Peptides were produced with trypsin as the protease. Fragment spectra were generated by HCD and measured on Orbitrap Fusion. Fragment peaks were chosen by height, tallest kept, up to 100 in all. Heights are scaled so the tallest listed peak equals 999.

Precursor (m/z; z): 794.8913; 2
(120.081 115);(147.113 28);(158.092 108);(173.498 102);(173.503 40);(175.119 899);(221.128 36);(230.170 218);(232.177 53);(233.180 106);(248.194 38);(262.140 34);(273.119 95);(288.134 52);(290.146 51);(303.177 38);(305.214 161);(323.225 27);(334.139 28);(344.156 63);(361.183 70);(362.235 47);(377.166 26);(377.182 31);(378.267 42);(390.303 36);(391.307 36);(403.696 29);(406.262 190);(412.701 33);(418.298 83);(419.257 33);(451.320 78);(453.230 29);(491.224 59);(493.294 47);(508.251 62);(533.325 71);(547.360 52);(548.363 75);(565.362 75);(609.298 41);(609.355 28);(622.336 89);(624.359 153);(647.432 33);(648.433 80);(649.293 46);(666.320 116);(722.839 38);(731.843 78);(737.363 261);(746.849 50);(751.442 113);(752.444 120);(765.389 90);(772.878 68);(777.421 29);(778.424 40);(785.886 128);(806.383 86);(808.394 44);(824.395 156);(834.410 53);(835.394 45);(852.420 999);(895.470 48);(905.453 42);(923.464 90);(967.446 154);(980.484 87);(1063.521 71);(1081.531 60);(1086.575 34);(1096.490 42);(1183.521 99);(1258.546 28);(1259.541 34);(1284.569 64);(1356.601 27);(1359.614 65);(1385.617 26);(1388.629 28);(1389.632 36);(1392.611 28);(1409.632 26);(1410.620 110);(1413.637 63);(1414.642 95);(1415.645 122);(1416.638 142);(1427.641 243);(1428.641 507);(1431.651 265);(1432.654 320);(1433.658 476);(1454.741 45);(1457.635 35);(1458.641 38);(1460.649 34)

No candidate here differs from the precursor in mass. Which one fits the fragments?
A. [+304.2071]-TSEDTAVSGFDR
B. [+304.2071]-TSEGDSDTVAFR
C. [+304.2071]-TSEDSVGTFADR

Option: C; peptide: [+304.2071]-TSEDSVGTFADR.

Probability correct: 0.99
Ions assigned:
y8 852.420
y1 175.119
b4 737.363
b1 406.262
intact tag 305.214
b5 824.395
y9 967.446
parent-H2O++ 785.886
y6 666.320
imm(F) 120.081
y1-NH3 158.092
y11 1183.521
y2-NH3 273.119
y7 765.389
b6 923.464
b3 622.336
b7 980.484
b5-H2O 806.383
b8-H2O 1063.521
y3 361.183
y3-NH3 344.156
y4 508.251
b8 1081.531
y4-NH3 491.224
y8-H2O 834.410
y2 290.146
a6 895.470
b2 493.294
y6-NH3 649.293
y8-NH3 835.394
y10 1096.490
a1 378.267
b6-H2O 905.453
y5 609.298
internal GTFA 377.182
internal FAD 334.139